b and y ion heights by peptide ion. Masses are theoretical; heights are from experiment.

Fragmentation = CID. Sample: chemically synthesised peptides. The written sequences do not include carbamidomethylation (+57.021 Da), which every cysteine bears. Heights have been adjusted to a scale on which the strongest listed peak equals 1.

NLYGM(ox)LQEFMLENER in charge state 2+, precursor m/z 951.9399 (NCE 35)
304.162  0.030 y2+
391.198  0.100 b3+
418.204  0.230 y3+
448.219  0.010 b4+
547.247  0.440 y4+
595.254  0.060 b5+
660.331  0.570 y5+
708.339  0.120 b6+
728.334  0.020 y11++
756.845  0.060 y12++
791.372  0.460 y6+
836.397  0.120 b7+
838.376  1.000 y13++
894.918  0.130 y14++
938.440  0.460 y7+
965.440  0.070 b8+
1067.483  0.470 y8+
1112.508  0.150 b9+
1195.541  0.500 y9+
1243.549  0.180 b10+
1308.625  0.270 y10+
1356.633  0.200 b11+
1455.661  0.100 y11+
1485.675  0.180 b12+
1512.682  0.500 y12+
1599.718  0.040 b13+
1675.745  0.100 y13+
1728.761  0.050 b14+

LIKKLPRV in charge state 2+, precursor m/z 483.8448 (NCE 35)
227.175  0.050 b2+
242.186  0.060 b4++
242.666  0.040 y4++
274.187  0.090 y2+
306.713  0.020 y5++
347.255  0.010 b6++
355.270  0.060 b3+
371.240  1.000 y3+
425.305  0.270 b7++
427.303  0.120 y7++
484.324  0.010 y4+
596.449  0.070 b5+
612.419  0.530 y5+
740.514  0.230 y6+
849.603  0.050 b7+
853.598  0.030 y7+

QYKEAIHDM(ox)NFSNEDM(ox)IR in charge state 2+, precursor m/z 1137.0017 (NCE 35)
435.238  0.438 y3+
550.265  0.250 y4+
571.251  0.125 y9++
733.388  0.125 b6+
740.830  0.125 b12++
793.351  0.125 y6+
880.383  0.375 y7+
919.886  0.125 b15++
927.393  0.188 y15++
985.474  0.312 b8+
991.441  0.312 y16++
993.404  0.125 b16++
1027.451  0.062 y8+
1072.972  1.000 y17++
1288.530  1.000 y10+
1393.620  0.125 b11+
1403.557  0.250 y11+
1540.615  0.812 y12+
1653.700  0.125 y13+
1724.737  0.188 y14+